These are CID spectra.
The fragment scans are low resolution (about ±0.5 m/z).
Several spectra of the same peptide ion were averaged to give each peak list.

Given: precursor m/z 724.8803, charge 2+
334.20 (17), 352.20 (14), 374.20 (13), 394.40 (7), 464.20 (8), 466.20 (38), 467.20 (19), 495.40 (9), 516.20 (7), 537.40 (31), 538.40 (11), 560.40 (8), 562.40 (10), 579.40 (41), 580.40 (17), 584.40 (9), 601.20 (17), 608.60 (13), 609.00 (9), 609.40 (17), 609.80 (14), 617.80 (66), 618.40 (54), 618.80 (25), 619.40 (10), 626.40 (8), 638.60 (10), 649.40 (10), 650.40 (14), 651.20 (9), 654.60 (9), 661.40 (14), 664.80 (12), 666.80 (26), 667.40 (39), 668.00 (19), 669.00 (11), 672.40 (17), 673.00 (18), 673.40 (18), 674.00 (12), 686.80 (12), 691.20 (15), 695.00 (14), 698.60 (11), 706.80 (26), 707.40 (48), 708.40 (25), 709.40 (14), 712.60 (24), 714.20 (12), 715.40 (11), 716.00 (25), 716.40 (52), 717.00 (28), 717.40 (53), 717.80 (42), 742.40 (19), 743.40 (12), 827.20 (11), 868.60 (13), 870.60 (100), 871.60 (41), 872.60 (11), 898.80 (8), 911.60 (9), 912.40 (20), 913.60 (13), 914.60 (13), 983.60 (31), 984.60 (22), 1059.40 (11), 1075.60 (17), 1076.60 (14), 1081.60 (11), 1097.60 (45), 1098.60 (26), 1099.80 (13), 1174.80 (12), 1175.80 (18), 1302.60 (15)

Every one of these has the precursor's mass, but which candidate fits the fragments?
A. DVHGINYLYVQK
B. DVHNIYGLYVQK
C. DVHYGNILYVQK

Chosen: B (DVHNIYGLYVQK). Matched b and y ions stand at 13 for A, 17 for B and 12 for C.

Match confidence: confident
Peak identities: 870.60 = y7, 617.80 = y10(2+), 707.40 = y6, 1097.60 = y9, 579.40 = b5, 871.60 = y7+i, 667.40 = y11(2+), 466.20 = b4, 983.60 = y8, 537.40 = y4, 1098.60 = y9+i, 708.40 = y6+i, 716.00 = p-H2O(2+), 984.60 = y8+i, 912.40 = b8, 742.40 = b6, 580.40 = b5+i, 334.20 = b3-H2O, 1075.60 = b9, 1302.60 = b11, 650.40 = y5, 1076.60 = b9+i, 352.20 = b3, 374.20 = y3, 913.60 = b8+i, 1174.80 = b10, 743.40 = b6+i, 538.40 = y4+i, 562.40 = b5-NH3